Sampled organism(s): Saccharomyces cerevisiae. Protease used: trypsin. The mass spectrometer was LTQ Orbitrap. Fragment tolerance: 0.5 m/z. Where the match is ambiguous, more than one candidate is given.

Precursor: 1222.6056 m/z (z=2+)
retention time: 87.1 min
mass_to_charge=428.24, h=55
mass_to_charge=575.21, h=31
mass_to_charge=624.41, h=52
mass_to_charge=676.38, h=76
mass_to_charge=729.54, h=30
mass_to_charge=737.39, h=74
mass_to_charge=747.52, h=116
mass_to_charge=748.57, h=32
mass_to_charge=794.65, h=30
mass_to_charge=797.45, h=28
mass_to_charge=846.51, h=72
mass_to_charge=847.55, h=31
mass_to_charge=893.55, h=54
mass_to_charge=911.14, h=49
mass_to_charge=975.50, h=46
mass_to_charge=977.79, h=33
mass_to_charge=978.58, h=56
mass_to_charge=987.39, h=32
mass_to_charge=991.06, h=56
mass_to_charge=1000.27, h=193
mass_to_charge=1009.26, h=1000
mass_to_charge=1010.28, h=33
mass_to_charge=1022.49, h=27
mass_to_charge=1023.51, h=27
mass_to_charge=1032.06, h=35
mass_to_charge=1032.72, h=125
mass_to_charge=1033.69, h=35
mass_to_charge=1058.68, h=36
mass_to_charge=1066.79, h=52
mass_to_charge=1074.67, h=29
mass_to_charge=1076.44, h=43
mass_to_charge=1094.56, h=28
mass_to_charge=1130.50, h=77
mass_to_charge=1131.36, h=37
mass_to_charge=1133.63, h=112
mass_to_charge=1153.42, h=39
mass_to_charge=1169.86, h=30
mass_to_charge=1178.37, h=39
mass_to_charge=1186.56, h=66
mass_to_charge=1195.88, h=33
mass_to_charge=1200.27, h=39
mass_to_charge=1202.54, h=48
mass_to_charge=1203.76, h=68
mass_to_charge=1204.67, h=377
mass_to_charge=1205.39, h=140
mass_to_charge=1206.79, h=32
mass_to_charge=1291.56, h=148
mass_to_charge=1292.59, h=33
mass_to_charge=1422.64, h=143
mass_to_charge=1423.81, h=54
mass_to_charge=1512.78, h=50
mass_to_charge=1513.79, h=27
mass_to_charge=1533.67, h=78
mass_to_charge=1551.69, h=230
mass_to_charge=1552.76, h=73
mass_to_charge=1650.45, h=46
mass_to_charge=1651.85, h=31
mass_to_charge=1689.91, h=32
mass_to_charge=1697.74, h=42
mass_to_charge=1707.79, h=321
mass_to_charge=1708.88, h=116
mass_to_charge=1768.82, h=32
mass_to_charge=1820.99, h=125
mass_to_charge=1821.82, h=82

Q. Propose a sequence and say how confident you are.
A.
1. LAGADPVLGVEMASTGEVATFGHSK [99%]

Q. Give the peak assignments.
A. 575.21 [y5]; 624.41 [b7]; 676.38 [y6]; 737.39 [b8]; 747.52 [y7]; 748.57 [y7 isotope]; 846.51 [y8]; 847.55 [y8 isotope]; 893.55 [b10]; 911.14 [y18++]; 975.50 [y9]; 1000.27 [y20-H2O++]; 1009.26 [y20++]; 1022.49 [b11]; 1032.72 [y10]; 1033.69 [y10 isotope]; 1133.63 [y11]; 1202.54 [y12-H2O]; 1206.79 [b13-H2O]; 1291.56 [y13]; 1292.59 [y13 isotope]; 1422.64 [y14]; 1423.81 [y14 isotope]; 1533.67 [y15-H2O]; 1551.69 [y15]; 1552.76 [y15 isotope]; 1689.91 [y17-H2O]; 1697.74 [b18]; 1707.79 [y17]; 1708.88 [y17 isotope]; 1768.82 [b19]; 1820.99 [y18]; 1821.82 [y18 isotope]

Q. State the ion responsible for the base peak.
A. That's y20++ at m/z 1009.26, in other words the last 20 residues (PVLGVEMASTGEVATFGHSK), charge 2+.

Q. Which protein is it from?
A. Multifunctional protein URA2 (URA2, P07259), residues 1319 to 1343.